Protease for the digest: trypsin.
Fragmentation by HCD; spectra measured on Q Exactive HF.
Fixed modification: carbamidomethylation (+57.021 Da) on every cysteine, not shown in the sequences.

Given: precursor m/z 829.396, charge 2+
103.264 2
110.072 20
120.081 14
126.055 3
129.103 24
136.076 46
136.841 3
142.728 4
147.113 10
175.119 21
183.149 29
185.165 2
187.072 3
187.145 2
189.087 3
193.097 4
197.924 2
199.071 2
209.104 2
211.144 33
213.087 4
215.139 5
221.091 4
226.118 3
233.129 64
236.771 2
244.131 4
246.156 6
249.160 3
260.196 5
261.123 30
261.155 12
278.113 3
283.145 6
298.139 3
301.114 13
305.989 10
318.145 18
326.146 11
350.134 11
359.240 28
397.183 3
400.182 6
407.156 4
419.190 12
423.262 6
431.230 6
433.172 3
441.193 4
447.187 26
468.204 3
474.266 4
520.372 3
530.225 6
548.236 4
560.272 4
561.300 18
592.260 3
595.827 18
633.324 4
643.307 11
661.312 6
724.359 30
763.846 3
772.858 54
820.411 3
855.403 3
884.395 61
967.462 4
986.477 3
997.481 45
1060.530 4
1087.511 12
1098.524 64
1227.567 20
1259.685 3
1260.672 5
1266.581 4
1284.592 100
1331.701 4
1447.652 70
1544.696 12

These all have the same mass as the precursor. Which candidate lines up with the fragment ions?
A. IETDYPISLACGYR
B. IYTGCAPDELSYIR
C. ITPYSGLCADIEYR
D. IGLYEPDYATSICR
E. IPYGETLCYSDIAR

Answer E: IPYGETLCYSDIAR. Matched b and y ions stand at 3 for A, 3 for B, 4 for C, 3 for D and 18 for E.

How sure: confident
Peak assignments: 136.076: imm Y | 175.119: y1+ | 183.149: a2+ | 187.072: internal GE | 187.145: internal TL-CO | 193.097: internal YG-CO | 211.144: b2+ | 215.139: internal TL | 221.091: internal YG | 233.129: internal PY-CO | 246.156: y2+ | 261.123: internal PY | 318.145: internal PYG | 350.134: internal YGE | 359.240: y3+ | 431.230: b4+ | 447.187: internal PYGE | 474.266: y4+ | 548.236: internal PYGET | 560.272: b5+ | 561.300: y5+ | 633.324: a6+ | 643.307: b6-H2O+ | 661.312: b6+ | 724.359: y6+ | 763.846: y13-H2O++ | 772.858: y13++ | 884.395: y7+ | 997.481: y8+ | 1098.524: y9+ | 1227.567: y10+ | 1266.581: y11-H2O+ | 1284.592: y11+ | 1447.652: y12+ | 1544.696: y13+